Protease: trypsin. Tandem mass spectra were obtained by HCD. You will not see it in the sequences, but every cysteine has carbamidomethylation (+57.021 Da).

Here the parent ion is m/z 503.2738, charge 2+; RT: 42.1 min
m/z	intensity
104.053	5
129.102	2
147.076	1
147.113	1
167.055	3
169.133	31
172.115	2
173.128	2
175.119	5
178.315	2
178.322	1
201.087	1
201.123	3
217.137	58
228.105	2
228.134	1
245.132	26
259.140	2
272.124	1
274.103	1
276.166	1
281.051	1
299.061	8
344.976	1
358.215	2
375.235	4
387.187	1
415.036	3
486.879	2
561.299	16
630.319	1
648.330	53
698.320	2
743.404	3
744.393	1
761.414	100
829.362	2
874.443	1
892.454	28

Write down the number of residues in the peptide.
Number of residues: 9.

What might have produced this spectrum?
IMLSGEVTR
Posterior probability: 0.99

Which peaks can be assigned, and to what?
Imm-M = 104.053; int. LS-CO = 173.128; y1 = 175.119; int. LS = 201.123; a2 = 217.137; b2 = 245.132; y2-NH3 = 259.140; int. SGE = 274.103; y2 = 276.166; b3 = 358.215; y3 = 375.235; int. LSGE = 387.187; y5 = 561.299; y6-H2O = 630.319; y6 = 648.330; y7-H2O = 743.404; y7-NH3 = 744.393; y7 = 761.414; y8-H2O = 874.443; y8 = 892.454

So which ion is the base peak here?
The ion y7 accounts for m/z 761.414: the last 7 residues (LSGEVTR), charge 1+.

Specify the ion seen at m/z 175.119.
That peak, m/z 175.119, is y1: the last residue (R), charge 1+.